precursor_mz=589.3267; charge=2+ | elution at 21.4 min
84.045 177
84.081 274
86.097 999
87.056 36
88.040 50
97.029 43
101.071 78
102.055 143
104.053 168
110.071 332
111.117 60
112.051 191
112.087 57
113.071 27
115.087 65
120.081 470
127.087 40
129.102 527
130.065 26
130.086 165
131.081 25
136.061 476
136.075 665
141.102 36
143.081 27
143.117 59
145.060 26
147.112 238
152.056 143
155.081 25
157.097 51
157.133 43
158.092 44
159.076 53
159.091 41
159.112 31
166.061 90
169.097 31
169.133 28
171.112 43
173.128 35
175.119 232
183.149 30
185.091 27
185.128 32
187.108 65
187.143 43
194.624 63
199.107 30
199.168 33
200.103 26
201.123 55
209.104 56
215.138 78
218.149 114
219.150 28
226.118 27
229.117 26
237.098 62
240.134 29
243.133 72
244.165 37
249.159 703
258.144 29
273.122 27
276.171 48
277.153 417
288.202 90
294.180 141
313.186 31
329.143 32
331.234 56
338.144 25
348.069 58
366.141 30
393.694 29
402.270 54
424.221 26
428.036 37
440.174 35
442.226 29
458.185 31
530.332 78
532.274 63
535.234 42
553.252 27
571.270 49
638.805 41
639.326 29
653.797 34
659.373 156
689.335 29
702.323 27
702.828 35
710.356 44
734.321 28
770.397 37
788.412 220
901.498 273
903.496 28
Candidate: LYIEEGAAIAK, probability 99%
Mods: none
Calculated monoisotopic mass: 1176.6390 Da
Precursor mass error: -0.2 ppm
Backbone bonds with an ion: 8 of 10
Observed mass: 1176.639 Da
Stretches of unproven order: L1-Y2, G6-A7
Interpreted peaks: [(84.045, "E-H2O immonium"), (84.081, "K-NH3 immonium"), (86.097, "L/I immonium"), (102.055, "E immonium"), (115.087, "internal AA-CO"), (129.102, "y1-H2O"), (130.086, "y1-NH3"), (136.075, "Y immonium"), (143.081, "internal AA"), (147.112, "y1"), (157.133, "internal AI-CO"), (185.128, "internal AI"), (200.103, "internal GAA"), (201.123, "y2-NH3"), (215.138, "internal IE-CO"), (218.149, "y2"), (243.133, "internal IE"), (249.159, "a2"), (277.153, "b2"), (313.186, "internal GAAI"), (329.143, "internal EGAA"), (331.234, "y3"), (402.270, "y4"), (530.332, "y6"), (659.373, "y7"), (770.397, "y8-H2O"), (788.412, "y8"), (901.498, "y9")]

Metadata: Material from Caulobacter vibrioides NA1000 was analysed. Sample details: strain: NA1000; material: cells; genotype: wild type; time: exponential phase; medium: PYE; extract: SCX fraction, IMAC phosphopeptide enrichment. The digesting enzyme was trypsin. Precursors were fragmented using HCD; instrument: Q Exactive.